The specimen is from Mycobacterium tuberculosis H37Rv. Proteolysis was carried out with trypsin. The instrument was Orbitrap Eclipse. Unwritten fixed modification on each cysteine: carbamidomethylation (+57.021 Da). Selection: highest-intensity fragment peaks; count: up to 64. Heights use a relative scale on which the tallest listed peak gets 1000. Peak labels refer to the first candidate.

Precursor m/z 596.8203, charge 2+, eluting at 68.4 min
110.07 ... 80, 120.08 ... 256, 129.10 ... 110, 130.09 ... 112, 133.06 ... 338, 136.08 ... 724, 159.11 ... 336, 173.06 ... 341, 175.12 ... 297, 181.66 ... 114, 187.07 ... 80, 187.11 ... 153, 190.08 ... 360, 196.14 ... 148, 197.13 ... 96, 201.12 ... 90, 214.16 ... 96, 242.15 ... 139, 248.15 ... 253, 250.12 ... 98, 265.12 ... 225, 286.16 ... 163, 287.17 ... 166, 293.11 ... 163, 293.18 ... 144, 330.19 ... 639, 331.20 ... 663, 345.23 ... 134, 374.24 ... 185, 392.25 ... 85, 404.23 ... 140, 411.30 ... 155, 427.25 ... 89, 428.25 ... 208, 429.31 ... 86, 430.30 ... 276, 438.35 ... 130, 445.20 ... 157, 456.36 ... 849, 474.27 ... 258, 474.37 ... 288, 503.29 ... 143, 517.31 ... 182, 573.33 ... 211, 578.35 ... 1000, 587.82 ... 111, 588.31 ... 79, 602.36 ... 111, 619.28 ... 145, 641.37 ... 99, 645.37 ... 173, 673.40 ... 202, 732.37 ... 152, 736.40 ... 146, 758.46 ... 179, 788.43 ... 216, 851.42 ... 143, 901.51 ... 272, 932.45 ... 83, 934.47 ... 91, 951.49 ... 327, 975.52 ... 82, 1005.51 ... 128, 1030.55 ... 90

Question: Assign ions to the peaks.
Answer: immonium Y at 136.08, y8 at 951.49, y1 at 175.12, y7 at 788.43, y6 at 673.40, y4 at 503.29, b2 at 242.15, y5 at 602.36, precursor-18^2 at 587.82, a2 at 214.16, y8-17 at 934.47, precursor-17^2 at 588.31

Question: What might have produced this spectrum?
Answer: QLYDAVLQSR [95%] / VAAYDLGAAVSR [5%]
The fragments do not clearly separate these candidates.

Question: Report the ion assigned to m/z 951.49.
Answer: The signal at m/z 951.49 corresponds to y8, namely the last 8 residues (YDAVLQSR), charge 1+.